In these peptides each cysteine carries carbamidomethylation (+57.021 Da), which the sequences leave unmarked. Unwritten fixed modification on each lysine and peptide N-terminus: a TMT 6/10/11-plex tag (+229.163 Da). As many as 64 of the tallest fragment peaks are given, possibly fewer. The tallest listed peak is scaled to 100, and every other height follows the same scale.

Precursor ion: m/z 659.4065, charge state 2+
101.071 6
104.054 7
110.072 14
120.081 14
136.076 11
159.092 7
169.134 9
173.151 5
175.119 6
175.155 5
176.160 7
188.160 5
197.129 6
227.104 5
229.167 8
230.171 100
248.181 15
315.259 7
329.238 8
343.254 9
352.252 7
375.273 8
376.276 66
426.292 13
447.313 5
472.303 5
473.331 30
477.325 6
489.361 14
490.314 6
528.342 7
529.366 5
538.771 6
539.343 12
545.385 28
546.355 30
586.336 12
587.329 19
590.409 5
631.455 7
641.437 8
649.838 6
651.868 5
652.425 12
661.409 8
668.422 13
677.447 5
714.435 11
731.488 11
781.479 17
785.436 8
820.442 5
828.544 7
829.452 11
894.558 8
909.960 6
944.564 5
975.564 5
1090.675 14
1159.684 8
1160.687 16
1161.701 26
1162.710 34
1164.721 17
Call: LEDLELK
Chance of being right: 0.80
Could also be: IEDLELK - 0.10
The sequence fits with Ile and with Leu.
Measured neutral mass: 1316.798 Da
What each peak is under the best match: 230.171 -> whole tag; 315.259 -> a(1); 343.254 -> b(1); 376.276 -> y(1); 472.303 -> b(2); 489.361 -> y(2); 587.329 -> b(3); 731.488 -> y(4); 829.452 -> b(5); 975.564 -> y(6)

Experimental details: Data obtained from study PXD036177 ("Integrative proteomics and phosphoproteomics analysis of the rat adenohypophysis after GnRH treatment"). The sample material stems from Rattus norvegicus. Recorded for this sample: material: adenohypophysis; multiplexed conditions: negative control and GnRH (gonadorelin) treated. Digestion: trypsin. The instrument in this experiment was Q Exactive HF; ions were fragmented by HCD.